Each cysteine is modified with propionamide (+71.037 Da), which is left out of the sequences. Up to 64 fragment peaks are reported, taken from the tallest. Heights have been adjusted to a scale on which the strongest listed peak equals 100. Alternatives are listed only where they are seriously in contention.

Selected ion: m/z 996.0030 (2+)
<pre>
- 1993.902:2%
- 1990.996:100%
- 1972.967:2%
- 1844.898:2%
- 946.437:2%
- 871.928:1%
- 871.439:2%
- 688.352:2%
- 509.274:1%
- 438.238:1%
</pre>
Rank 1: IHGSGHVEEPASPLAAYQK
Probability correct: 90%
Competing matches: none
Mods: none
Precursor mass error: +0.3 ppm
Share of listed intensity explained: 94%
Protein match: Ankyrin-3 (ANK3, Q12955)
Residues: 4287-4305
Protein's organism: Homo sapiens
Observed mass: 1989.991 Da
Ion assignments: 438.238 = y3+; 509.274 = y4+; 688.352 = b7+; 946.437 = b9+; 1844.898 = b18+; 1990.996 = parent+

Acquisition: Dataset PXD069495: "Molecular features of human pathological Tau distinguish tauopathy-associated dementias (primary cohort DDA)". organism=Homo sapiens. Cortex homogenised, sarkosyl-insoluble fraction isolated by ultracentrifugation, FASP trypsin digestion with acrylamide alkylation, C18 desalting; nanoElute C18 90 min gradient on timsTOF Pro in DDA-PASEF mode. Conditions of this sample: material: cerebral cortex; clinical group: chronic traumatic encephalopathy; extract: sarkosyl-insoluble fraction. Digestion of the proteins employed trypsin. Spectra were acquired on timsTOF Pro.